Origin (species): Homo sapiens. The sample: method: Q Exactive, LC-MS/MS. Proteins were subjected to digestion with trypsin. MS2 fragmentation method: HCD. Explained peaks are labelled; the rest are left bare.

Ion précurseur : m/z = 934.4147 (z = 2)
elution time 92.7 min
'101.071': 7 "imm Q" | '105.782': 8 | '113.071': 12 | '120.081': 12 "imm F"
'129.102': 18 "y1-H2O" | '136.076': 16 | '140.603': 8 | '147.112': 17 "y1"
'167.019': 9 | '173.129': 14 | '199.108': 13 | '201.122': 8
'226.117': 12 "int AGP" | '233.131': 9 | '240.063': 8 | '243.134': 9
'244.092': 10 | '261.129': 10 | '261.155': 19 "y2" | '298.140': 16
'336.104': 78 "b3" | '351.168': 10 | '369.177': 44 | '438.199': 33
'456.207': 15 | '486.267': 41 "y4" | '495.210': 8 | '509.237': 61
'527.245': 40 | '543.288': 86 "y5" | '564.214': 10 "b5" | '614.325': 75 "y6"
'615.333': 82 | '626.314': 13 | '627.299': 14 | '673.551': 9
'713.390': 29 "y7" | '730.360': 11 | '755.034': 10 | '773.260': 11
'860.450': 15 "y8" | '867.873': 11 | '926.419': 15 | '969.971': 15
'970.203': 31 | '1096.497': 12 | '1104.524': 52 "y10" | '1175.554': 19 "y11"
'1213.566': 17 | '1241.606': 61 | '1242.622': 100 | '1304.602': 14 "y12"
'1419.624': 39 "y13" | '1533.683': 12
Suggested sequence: GMM[Oxidation]IDEADEFVAGPQNK [0.70]; or GM[Oxidation]MIDEADEFVAGPQNK [0.30]
The fragments leave the site open.
Precursor neutral mass: 1866.815 Da